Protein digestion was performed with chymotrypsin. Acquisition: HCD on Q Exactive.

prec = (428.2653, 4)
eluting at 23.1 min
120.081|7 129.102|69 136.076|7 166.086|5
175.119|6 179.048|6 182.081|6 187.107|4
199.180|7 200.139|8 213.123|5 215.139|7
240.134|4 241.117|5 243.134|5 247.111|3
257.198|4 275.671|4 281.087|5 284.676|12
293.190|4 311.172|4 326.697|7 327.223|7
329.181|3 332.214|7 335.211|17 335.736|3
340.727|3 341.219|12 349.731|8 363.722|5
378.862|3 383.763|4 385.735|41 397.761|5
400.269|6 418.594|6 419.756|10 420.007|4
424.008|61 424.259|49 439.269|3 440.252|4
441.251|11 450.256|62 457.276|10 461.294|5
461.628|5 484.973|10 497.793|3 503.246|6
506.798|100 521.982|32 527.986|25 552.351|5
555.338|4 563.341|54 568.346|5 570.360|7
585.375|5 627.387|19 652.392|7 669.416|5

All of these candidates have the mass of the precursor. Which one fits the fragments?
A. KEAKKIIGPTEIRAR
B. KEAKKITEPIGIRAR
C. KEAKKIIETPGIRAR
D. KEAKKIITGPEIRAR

C, namely KEAKKIIETPGIRAR.

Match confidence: high
Annotated peaks: 175.119 = y1, 200.139 = internal-AK, 215.139 = internal-IE-28, 240.134 = b2-18, 241.117 = b2-17, 243.134 = internal-IE, 257.198 = internal-KK, 284.676 = b5-17^2, 293.190 = b5^2, 311.172 = b3-18, 326.697 = y6-17^2, 329.181 = b3, 335.211 = y6^2, 340.727 = b6-18^2, 341.219 = b6-17^2, 349.731 = b6^2, 385.735 = y7^2, 397.761 = b7-17^2, 418.594 = y11^3, 424.008 = precursor-17^4, 424.259 = precursor-17^4+i, 439.269 = b4-18, 440.252 = b4-17, 441.251 = y8-18^2, 450.256 = y8^2, 457.276 = b4, 461.294 = y12^3, 461.628 = y12^3+i, 484.973 = y13^3, 497.793 = y9-18^2, 506.798 = y9^2, 527.986 = y14^3, 555.338 = y5-17, 563.341 = y10^2, 568.346 = b5-17, 585.375 = b5, 627.387 = y11^2, 652.392 = y6-17, 669.416 = y6